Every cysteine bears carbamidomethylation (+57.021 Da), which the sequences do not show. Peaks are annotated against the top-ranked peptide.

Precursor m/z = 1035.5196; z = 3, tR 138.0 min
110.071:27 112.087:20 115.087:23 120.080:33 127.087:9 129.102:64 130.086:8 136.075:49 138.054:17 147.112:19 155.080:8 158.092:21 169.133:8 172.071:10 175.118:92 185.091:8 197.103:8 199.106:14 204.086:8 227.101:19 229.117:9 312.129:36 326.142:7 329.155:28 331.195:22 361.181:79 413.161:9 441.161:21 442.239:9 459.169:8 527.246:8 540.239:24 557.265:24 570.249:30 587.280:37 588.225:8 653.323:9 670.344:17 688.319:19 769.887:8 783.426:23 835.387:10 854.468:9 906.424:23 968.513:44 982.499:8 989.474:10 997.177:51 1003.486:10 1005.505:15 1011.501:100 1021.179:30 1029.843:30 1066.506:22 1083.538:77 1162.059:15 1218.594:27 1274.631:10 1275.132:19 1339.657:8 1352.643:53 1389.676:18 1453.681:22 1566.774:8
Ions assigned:
ion	m/z
y1+	175.12
y3+	361.18
y5+	587.28
y6+	688.32
y7+	835.39
y8+	906.42
y9+	1005.51
y12+	1352.64
y13+	1453.68
y14+	1566.77
y18++	1011.50
y23++	1274.63
y27+++	997.18
b3+	329.16
b5+	557.27
b6+	670.34
b7+	783.43
b8+	854.47
b9+	968.51
b10+	1083.54
b14++	769.89
y1-NH3+	158.09
y5-NH3+	570.25
b3-NH3+	312.13
b5-NH3+	540.24
b6-NH3+	653.32
b10-NH3+	1066.51
parent-NH3+++	1029.84
internal GN	172.07
internal PS	185.09
internal TP	199.11
internal PE	227.10
internal VE	229.12
internal PEGE	413.16
internal GRVE	442.24
imm. R-NH3	112.09
imm. F	120.08
imm. Y	136.08
y23++ isotope	1275.13
Top candidate: N[Deamidated]GRVEIIANDQGNRITPSYVAFTPEGER
Conf.: confident, 99%
Modified residues: deamidation on N1
Theoretical neutral mass: 3103.5323 Da
Precursor error: +1.5 ppm
Matched intensity: 74%
Backbone bonds with an ion: 18 of 27
Protein match: Endoplasmic reticulum chaperone BiP (HSPA5, P11021)
Location: 47-74
Neutral mass: 3103.537 Da
Order not fixed by the main ion series: G2-R3, V4-E5, Q11-R14, P17-Y19, P24-E25, G26-E27

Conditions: The sample was obtained from Homo sapiens. The sample: strain: HUVEC (primary human umbilical vein endothelial cells); material: endothelial cells; extract: cytoplasmic protein fraction; treatment: untreated control; method: Q Exactive, data-dependent acquisition, label-free. The proteins had been digested by trypsin. Dissociation method: HCD.